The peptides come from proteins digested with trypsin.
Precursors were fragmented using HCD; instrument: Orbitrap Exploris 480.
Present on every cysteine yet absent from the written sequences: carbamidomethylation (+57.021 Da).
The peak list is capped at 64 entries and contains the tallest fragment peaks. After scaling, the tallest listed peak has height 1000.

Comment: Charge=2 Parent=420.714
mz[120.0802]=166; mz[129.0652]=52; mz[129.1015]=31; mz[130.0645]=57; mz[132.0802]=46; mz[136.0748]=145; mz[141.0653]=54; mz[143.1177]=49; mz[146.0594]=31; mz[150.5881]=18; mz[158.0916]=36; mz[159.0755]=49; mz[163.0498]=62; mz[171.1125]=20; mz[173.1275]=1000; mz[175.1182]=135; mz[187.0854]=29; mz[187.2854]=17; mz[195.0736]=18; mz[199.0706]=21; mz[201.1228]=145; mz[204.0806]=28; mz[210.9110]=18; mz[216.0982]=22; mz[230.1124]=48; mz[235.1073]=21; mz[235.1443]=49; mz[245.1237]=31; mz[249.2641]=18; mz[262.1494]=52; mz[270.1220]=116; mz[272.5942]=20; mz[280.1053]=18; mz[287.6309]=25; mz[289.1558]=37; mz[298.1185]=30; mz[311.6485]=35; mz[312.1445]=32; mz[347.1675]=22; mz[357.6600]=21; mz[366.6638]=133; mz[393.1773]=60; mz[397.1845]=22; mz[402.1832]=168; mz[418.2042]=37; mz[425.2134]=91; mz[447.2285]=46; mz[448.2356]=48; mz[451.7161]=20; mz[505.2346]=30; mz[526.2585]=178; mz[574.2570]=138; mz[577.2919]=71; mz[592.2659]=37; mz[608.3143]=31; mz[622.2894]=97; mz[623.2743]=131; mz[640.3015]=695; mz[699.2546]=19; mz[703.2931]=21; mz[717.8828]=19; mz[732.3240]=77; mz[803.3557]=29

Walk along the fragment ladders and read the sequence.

Charge 2+ and m/z 420.714 put the neutral mass of the precursor at 839.413 Da.

Beginning at water plus a proton (19.018), read the y ions from the C-terminus:
y1 175.1182: +156.1004 = R
y2 262.1494: +87.0312 = S
y3 425.2134: +163.0640 = Y
y4 526.2585: +101.0451 = T
y5 640.3015: +114.0430 = N
From: last y ion; to: whole peptide (MH+); difference: 200.12 = a gap that could be L/I + S, or T + V

What the steps support is [200.12]NTYSR; they leave the rest open.

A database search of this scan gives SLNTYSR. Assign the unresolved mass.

SL weighs 200.116, for the gap of 200.12.
Total: 839.414 Da calculated, 839.413 Da from the precursor.

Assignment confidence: 99%
Peak identities: immonium Y = 136.0748 | y1-NH3 = 158.0916 | a2 = 173.1275 | y1 = 175.1182 | b2 = 201.1228 | internal NT = 216.0982 | y2-NH3 = 245.1237 | y2 = 262.1494 | y5-H2O²⁺ = 311.6485 | y5-NH3²⁺ = 312.1445 | y3 = 425.2134 | y4 = 526.2585 | y5-H2O = 622.2894 | y5-NH3 = 623.2743 | y5 = 640.3015